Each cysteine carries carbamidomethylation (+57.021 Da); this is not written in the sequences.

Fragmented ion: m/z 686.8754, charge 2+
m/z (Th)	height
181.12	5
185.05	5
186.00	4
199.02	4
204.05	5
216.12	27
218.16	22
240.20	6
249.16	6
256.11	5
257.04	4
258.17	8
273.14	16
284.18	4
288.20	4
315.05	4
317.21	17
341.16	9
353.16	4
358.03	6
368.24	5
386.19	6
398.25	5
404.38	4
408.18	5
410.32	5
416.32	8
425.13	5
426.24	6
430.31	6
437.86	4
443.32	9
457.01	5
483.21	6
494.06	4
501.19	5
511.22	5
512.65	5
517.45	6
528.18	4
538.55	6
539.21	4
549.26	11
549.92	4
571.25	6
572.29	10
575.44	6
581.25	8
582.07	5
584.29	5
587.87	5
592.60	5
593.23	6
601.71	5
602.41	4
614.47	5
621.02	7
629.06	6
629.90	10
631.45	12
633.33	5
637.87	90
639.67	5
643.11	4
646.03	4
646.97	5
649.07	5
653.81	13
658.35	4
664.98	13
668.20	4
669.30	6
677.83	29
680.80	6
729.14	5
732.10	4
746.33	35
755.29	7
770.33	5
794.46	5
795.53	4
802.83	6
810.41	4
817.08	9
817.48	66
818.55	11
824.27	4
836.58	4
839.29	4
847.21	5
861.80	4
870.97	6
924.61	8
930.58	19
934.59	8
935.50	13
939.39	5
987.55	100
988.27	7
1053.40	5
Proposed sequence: GISQGLADNTVVAK
Posterior probability: 0.99
Modifications: none; Molecular formula: C58H101N17O21; Calculated mass: 1371.7358 Da; Error: +0.3 ppm; Bonds covered: 10 of 13; Residues whose order the peaks leave open: G1-S3, A13-K14
Annotated peaks: y2 = 218.16, b3-H2O = 240.20, b3 = 258.17, y3 = 317.21, b4-H2O = 368.24, b4 = 386.19, y4 = 416.32, b5-NH3 = 426.24, b5 = 443.32, y5 = 517.45, y6 = 631.45, prec-H2O^2+ = 677.83, y7 = 746.33, y8 = 817.48, y8 M+1 = 818.55, y9 = 930.58, y10 = 987.55

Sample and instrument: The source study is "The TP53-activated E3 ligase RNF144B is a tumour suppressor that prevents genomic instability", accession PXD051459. The sample originates from Mus musculus. The study asks which proteins the TP53 target E3 ubiquitin ligase RNF144B controls during suppression of transformation. Oncogene-expressing (E1A and HRas G12V) mouse embryonic fibroblasts carrying a control shRNA against Renilla luciferase or an shRNA against Rnf144b were compared by label-free steady-state proteomics in three biological replicates each. The sample: material: oncogene-expressing (E1A, HRas G12V) mouse embryonic fibroblasts; genotype: control shRNA (Renilla); medium: DMEM with 10% FBS. Proteins were subjected to digestion with trypsin. Mass spectrometer: Orbitrap Eclipse. Fragmentation method: HCD. Expect fragment mass errors of up to 0.5 m/z.